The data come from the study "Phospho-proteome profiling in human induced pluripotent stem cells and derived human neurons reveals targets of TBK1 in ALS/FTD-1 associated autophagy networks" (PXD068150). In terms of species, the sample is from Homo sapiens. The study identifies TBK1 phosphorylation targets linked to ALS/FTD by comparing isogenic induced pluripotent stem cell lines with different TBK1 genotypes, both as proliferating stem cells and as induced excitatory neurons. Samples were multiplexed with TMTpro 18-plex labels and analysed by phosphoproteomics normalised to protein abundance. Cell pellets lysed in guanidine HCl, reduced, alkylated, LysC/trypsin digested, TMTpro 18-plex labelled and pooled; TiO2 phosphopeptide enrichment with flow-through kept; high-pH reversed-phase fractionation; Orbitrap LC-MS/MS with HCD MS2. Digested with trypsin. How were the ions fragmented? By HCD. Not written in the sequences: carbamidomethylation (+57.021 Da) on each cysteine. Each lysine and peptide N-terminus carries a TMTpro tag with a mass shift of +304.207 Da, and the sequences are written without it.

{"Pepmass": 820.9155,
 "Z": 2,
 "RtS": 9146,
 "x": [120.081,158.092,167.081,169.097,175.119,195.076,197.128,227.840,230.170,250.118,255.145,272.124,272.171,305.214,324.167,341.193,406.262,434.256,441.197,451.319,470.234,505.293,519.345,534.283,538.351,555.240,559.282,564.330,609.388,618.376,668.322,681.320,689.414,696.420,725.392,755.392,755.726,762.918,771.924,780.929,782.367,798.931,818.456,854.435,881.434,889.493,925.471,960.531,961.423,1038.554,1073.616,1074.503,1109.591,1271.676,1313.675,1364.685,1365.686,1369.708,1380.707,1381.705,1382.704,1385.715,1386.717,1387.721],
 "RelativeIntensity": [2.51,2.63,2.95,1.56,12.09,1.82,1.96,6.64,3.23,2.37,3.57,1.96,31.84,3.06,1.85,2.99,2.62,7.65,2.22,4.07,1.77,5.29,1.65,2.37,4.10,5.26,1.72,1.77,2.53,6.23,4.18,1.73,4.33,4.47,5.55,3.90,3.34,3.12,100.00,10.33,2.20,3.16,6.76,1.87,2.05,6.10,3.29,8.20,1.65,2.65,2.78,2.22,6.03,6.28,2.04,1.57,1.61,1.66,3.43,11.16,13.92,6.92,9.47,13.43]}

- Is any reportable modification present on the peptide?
  Yes. To report: phosphorylation on S10.

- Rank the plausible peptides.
  EALAEAALES[Phospho]PR (confidence 99%)

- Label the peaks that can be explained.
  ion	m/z
y_1-NH3	158.092
y_1	175.119
y_2-NH3	255.145
int. AEA	272.124
y_2	272.171
cleaved tag	305.214
y_3-H3PO4	341.193
a_1	406.262
b_1	434.256
y_4-H3PO4	470.234
b_2	505.293
b_3	618.376
b_4	689.414
y_7-H3PO4	725.392
precursor-H3PO4²⁺	771.924
b_5	818.456
y_8-H3PO4	854.435
b_6	889.493
y_9-H3PO4	925.471
b_7	960.531
y_10-H3PO4	1038.554
b_8	1073.616
y_11-H3PO4	1109.591
b_10-H3PO4	1271.676